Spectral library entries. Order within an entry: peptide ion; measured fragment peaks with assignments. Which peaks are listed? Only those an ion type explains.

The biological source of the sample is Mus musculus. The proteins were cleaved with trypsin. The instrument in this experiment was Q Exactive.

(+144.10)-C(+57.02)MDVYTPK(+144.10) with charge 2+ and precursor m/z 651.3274
m/z:136.076, abundance:4, id:imm(Y)
m/z:145.108, abundance:17, id:cleaved tag
m/z:247.075, abundance:1, id:int. MD
m/z:265.118, abundance:2, id:int. YT
m/z:277.145, abundance:15, id:a1
m/z:291.215, abundance:25, id:y1
m/z:305.140, abundance:22, id:b1
m/z:346.142, abundance:3, id:int. MDV
m/z:370.257, abundance:2, id:y2-H2O
m/z:378.166, abundance:1, id:int. DVY
m/z:388.267, abundance:100, id:y2
m/z:408.185, abundance:2, id:a2
m/z:436.180, abundance:5, id:b2
m/z:471.305, abundance:4, id:y3-H2O
m/z:489.316, abundance:12, id:y3
m/z:551.208, abundance:61, id:b3
m/z:634.370, abundance:3, id:y4-H2O
m/z:642.318, abundance:2, id:parent-H2O++
m/z:751.448, abundance:6, id:y5
m/z:785.344, abundance:4, id:a5
m/z:813.340, abundance:9, id:b5
m/z:866.474, abundance:3, id:y6
m/z:896.377, abundance:4, id:b6-H2O
m/z:914.387, abundance:2, id:b6
m/z:997.517, abundance:3, id:y7
Reliability: confident, 99%

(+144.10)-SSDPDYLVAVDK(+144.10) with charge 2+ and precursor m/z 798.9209
m/z:136.076, abundance:10, id:imm(Y)
m/z:145.109, abundance:21, id:cleaved tag
m/z:204.145, abundance:6, id:a1
m/z:213.087, abundance:12, id:int. DP
m/z:213.160, abundance:2, id:int. LV
m/z:232.141, abundance:13, id:b1
m/z:291.178, abundance:5, id:a2
m/z:291.215, abundance:77, id:y1
m/z:319.173, abundance:8, id:b2
m/z:328.114, abundance:2, id:int. DPD
m/z:376.150, abundance:21, id:int. PDY
m/z:392.182, abundance:3, id:int. DYL
m/z:406.241, abundance:19, id:y2
m/z:416.190, abundance:7, id:b3-H2O
m/z:434.200, abundance:100, id:b3
m/z:489.235, abundance:9, id:int. PDYL
m/z:505.311, abundance:14, id:y3
m/z:576.348, abundance:26, id:y4
m/z:588.305, abundance:3, id:int. PDYLV
m/z:646.281, abundance:23, id:b5
m/z:659.339, abundance:5, id:int. PDYLVA
m/z:675.416, abundance:14, id:y5
m/z:781.348, abundance:4, id:a6
m/z:788.501, abundance:5, id:y6
m/z:809.345, abundance:14, id:b6
m/z:922.425, abundance:10, id:b7
m/z:951.561, abundance:5, id:y7
m/z:1163.640, abundance:10, id:y9
Reliability: confident, 99%

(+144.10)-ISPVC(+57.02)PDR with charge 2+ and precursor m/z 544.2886
m/z:112.087, abundance:10, id:imm(R-NH3)
m/z:133.043, abundance:10, id:imm(C(cam))
m/z:145.108, abundance:70, id:cleaved tag
m/z:158.092, abundance:23, id:y1-NH3
m/z:175.119, abundance:100, id:y1
m/z:230.198, abundance:10, id:a1
m/z:258.193, abundance:13, id:b1
m/z:345.226, abundance:9, id:b2
m/z:370.171, abundance:12, id:y3-NH3
m/z:387.199, abundance:12, id:y3
m/z:743.350, abundance:24, id:y6
m/z:830.382, abundance:45, id:y7
Reliability: probable, 95%

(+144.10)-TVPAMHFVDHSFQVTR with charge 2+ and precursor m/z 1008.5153
m/z:110.071, abundance:17, id:imm(H)
m/z:145.109, abundance:33, id:cleaved tag
m/z:175.119, abundance:21, id:y1
m/z:218.162, abundance:22, id:a1
m/z:246.156, abundance:71, id:b1
m/z:276.166, abundance:9, id:y2
m/z:317.229, abundance:9, id:a2
m/z:327.216, abundance:11, id:b2-H2O
m/z:345.225, abundance:34, id:b2
m/z:416.175, abundance:9, id:int. MHF
m/z:437.196, abundance:13, id:int. PAMH
m/z:513.316, abundance:28, id:b4
m/z:644.356, abundance:10, id:b5
m/z:737.395, abundance:15, id:y6
m/z:874.451, abundance:100, id:y7
m/z:989.483, abundance:13, id:y8
m/z:1088.545, abundance:22, id:y9
m/z:1235.616, abundance:19, id:y10
m/z:1372.688, abundance:9, id:y11
m/z:1671.814, abundance:11, id:y14
Reliability: confident, 99%

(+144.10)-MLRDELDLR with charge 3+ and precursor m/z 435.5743
m/z:102.055, abundance:8, id:imm(E)
m/z:112.087, abundance:6, id:imm(R-NH3)
m/z:145.108, abundance:26, id:cleaved tag
m/z:158.092, abundance:14, id:y1-NH3
m/z:175.119, abundance:54, id:y1
m/z:271.176, abundance:13, id:y2-NH3
m/z:273.170, abundance:6, id:b3++
m/z:276.149, abundance:6, id:b1
m/z:288.203, abundance:100, id:y2
m/z:330.684, abundance:17, id:b4++
m/z:395.206, abundance:20, id:b5++
m/z:403.228, abundance:9, id:y3
m/z:509.261, abundance:25, id:b7++
m/z:516.318, abundance:6, id:y4
m/z:528.309, abundance:5, id:b3-NH3
m/z:643.336, abundance:15, id:b4-NH3
m/z:742.374, abundance:7, id:y6-H2O
m/z:760.385, abundance:5, id:y6
m/z:772.376, abundance:5, id:b5-NH3
Reliability: confident, 99%